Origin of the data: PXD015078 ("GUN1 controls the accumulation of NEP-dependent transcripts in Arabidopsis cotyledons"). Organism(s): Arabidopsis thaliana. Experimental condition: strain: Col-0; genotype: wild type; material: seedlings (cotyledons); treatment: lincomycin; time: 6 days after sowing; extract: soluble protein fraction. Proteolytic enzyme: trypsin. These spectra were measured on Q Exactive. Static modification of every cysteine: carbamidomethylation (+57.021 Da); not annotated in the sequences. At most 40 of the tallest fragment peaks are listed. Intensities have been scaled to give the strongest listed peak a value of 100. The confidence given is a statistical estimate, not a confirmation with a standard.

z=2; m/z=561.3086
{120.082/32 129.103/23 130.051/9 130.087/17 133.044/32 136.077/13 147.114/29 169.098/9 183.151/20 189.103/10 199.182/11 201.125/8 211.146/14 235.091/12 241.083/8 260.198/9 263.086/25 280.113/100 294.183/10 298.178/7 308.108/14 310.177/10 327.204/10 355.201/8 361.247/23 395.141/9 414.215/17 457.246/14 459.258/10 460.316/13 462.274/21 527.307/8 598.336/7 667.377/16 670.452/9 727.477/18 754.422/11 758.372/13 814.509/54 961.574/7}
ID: CFSGPIVTLK
How sure: very high
Lower-ranked matches: n/a
Calculated monoisotopic mass: 1120.5951 Da | Precursor error: +6.8 ppm | Intensity explained: 64% | Protein's organism: Arabidopsis thaliana | Neutral mass: 1120.603 Da | Residues whose order the peaks leave open: P5-I6
Peak labels:
  120.082 F immonium
  129.103 y1-18
  130.087 y1-17
  133.044 a1
  147.114 y1
  183.151 internal-PI-28
  201.125 internal-VT
  211.146 internal-PI
  260.198 y2
  280.113 a2
  308.108 b2
  355.201 internal-SGPI
  361.247 y3
  395.141 b3
  460.316 y4
  670.452 y6
  727.477 y7
  814.509 y8
  961.574 y9